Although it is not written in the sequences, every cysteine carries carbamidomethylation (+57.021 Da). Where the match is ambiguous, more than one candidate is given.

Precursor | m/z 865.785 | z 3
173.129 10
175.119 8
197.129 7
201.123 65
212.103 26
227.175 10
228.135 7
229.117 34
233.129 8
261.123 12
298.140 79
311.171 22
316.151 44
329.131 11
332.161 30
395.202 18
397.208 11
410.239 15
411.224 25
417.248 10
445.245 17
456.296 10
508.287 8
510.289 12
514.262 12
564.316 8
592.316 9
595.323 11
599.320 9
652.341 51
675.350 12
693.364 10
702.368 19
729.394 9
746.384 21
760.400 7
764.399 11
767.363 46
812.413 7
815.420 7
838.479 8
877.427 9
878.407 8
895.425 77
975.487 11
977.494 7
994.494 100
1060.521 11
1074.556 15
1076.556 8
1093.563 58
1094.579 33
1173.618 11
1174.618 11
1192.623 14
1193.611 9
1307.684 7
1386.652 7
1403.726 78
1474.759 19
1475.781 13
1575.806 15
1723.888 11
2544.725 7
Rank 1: DISLPYALFTAPNVVVQDGSLGYR
Probability: 99%
Matched intensity: 74%
Bond coverage: 15 of 23
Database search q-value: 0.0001
Protein match: Lichenase (LOC107814806, A0A1S4C3P6)
Ion assignments:
m/z 175.12: y1 +R
m/z 395.20: y3 +GY
m/z 508.29: y4 +L
m/z 595.32: y5 +S
m/z 652.34: y6 +G
m/z 767.36: y7 +D
m/z 895.43: y8 +Q
m/z 994.49: y9 +V
m/z 1093.56: y10 +V
m/z 702.37: y13++ +PNV
m/z 1474.76: y14 +A
m/z 1575.81: y15 +T
m/z 229.12: b2 +DI
m/z 316.15: b3 +S
m/z 1192.62: b11
m/z 1403.73: b13 +PN
m/z 877.43: y8-H2O
m/z 878.41: y8-NH3
m/z 693.36: y13-H2O++
m/z 298.14: b3-H2O
m/z 411.22: b4-H2O
m/z 1174.62: b11-H2O
m/z 201.12: a2
m/z 212.10: internal PN
m/z 228.14: internal VQ
m/z 233.13: internal PY-CO
m/z 261.12: internal PY
m/z 311.17: internal PNV
m/z 332.16: internal PYA
m/z 410.24: internal PNVV
m/z 445.25: internal LPYA
m/z 592.32: internal PYALF

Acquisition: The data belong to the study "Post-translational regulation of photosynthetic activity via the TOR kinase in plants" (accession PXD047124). Origin (species): Nicotiana benthamiana. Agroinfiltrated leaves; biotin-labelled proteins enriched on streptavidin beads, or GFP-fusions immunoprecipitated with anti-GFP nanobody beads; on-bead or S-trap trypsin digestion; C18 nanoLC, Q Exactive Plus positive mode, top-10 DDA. Sample details: material: leaf; treatment: biotin labelling; extract: streptavidin enrichment of biotinylated proteins. Protease used: trypsin. Fragmentation = HCD.